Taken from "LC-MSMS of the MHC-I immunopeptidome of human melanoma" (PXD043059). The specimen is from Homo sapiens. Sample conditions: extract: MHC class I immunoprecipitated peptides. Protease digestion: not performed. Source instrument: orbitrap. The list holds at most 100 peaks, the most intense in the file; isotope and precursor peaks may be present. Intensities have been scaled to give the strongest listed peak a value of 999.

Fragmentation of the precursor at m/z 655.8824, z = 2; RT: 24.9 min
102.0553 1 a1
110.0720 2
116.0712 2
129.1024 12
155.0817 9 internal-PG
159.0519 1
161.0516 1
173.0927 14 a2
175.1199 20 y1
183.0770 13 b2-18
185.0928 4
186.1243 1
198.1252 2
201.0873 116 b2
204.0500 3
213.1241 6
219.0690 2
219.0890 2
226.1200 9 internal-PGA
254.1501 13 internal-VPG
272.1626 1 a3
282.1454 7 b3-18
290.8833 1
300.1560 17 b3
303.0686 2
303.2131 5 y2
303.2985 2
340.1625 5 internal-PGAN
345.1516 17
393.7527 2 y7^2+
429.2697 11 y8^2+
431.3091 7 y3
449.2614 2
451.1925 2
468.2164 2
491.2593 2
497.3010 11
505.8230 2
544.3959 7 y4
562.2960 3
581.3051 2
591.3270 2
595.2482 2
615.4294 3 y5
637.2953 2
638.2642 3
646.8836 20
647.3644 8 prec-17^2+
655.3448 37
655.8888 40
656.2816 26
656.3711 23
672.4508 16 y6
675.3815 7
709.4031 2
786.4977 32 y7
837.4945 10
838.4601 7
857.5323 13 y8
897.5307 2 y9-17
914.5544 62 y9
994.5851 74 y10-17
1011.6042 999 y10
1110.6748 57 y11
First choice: EAVPGANGAIKKR
Conf.: 99%
Chemical formula: C56H99N19O17; Error: +2.8 ppm; From protein: SHC-transforming protein 4 (SHC4, Q6S5L8); Organism: Homo sapiens; Neutral mass: 1309.750 Da